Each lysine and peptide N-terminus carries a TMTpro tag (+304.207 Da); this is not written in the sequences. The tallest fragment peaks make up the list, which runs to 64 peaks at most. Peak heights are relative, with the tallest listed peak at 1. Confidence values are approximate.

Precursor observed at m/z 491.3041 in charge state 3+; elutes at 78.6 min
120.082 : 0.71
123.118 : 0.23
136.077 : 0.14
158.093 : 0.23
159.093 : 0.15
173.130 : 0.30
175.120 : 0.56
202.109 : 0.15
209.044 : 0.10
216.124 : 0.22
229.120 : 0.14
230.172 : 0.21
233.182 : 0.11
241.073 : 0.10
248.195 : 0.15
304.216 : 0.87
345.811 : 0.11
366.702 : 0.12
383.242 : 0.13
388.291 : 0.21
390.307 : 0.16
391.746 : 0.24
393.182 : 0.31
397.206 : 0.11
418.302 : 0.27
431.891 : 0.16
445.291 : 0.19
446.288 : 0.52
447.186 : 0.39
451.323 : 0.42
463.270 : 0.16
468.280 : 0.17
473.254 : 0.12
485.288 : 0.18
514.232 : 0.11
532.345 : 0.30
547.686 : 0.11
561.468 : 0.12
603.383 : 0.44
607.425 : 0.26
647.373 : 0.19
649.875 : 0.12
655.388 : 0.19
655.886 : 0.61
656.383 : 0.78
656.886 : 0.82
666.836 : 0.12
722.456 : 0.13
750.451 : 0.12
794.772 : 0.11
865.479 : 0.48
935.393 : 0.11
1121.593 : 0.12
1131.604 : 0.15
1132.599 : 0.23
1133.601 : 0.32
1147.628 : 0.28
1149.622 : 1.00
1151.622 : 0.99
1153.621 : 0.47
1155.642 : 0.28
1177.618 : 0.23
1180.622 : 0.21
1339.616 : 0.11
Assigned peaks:
  304.216 y2++
  120.082 imm. F
  175.120 y1
  865.479 b5
  603.383 b3
  532.345 b2
  418.302 b1
  607.425 y2
  158.093 y1-NH3
  390.307 a1
  722.456 y3
  750.451 b4
Putative peptide: LNAFDKR
Probability: 98%
Calculated mass: 1470.8804 Da
Bonds covered: 6 of 6
Protein: Small subunit processome component 20 homolog (Utp20, Q5XG71)
Position in protein: 1432-1438
Taxon: Mus musculus
Neutral mass: 1470.890 Da
Residues whose order the peaks leave open: none

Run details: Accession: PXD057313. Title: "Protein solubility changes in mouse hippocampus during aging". Source organism: Mus musculus. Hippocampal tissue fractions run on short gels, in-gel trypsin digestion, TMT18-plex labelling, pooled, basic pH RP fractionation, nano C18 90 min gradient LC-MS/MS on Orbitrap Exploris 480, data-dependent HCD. Sample conditions: run type: fraction series; material: hippocampus; fraction: 20. The sample was digested using trypsin. Instrument: Orbitrap Exploris 480, HCD.